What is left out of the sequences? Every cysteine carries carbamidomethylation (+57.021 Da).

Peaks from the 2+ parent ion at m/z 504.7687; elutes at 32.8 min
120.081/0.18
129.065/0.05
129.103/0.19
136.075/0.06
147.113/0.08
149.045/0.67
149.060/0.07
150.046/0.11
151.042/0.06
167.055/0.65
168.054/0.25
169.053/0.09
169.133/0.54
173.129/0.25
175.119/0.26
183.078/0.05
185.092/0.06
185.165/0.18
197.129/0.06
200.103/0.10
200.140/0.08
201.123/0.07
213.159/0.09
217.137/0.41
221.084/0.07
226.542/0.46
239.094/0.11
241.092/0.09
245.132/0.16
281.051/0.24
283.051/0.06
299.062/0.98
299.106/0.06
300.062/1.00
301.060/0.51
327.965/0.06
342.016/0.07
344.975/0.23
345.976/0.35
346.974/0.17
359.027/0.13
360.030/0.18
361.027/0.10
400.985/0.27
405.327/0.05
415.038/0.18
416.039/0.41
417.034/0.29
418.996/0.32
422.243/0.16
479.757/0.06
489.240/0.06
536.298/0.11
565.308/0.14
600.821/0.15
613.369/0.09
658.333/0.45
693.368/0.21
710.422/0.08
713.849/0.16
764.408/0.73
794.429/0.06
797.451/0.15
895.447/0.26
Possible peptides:
- LMAQNIYR: 99%
Precursor error: +0.6 ppm; Matched intensity: 16%; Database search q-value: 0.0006; Neutral mass: 1007.523 Da; Order taken from the database: N5-Y7
Identified fragments: 136.08: immonium Y, 175.12: y(1), 217.14: a(2), 245.13: b(2), 565.31: y(4), 693.37: y(5), 764.41: y(6), 895.45: y(7)

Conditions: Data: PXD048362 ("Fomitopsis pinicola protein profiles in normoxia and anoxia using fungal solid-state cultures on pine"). Sample organism: Fomitopsis pinicola. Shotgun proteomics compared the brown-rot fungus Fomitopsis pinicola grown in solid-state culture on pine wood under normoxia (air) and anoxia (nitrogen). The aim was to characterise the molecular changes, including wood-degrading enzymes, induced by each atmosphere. The enzyme used for digestion was trypsin. Instrument used: Orbitrap Exploris 480.